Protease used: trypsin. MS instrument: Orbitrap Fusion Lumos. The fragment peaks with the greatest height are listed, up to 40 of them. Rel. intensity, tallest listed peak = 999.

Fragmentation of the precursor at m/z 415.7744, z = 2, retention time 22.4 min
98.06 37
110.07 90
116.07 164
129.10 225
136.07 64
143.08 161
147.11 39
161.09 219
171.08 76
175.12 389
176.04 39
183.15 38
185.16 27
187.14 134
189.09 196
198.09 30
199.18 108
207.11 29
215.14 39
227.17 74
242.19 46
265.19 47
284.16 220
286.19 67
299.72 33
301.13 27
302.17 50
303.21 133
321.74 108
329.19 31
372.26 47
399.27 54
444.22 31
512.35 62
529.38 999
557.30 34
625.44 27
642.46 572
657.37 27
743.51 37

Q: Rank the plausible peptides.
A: STILLKR
How sure: 99%

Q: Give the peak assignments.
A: {"161.09": "a2", "171.08": "b2-H2O", "175.12": "y1", "187.14": "TI-CO internal", "189.09": "b2", "199.18": "IL-CO internal", "215.14": "TI internal", "227.17": "IL internal", "242.19": "LK internal", "265.19": "y4++", "284.16": "b3-H2O", "286.19": "y2-NH3", "302.17": "b3", "303.21": "y2", "321.74": "y5++", "372.26": "y6++", "399.27": "y3-NH3", "512.35": "y4-NH3", "529.38": "y4", "625.44": "y5-NH3", "642.46": "y5", "743.51": "y6"}

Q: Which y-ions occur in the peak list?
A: y1, y2, y4, y5 and y6.

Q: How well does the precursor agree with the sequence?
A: The error is -5.2 ppm relative to the theoretical m/z of 415.7765.

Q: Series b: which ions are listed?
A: b2 and b3.

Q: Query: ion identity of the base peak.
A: The peak at m/z 529.38 is assigned to y4, which represents the last 4 residues (LLKR), charge 1+.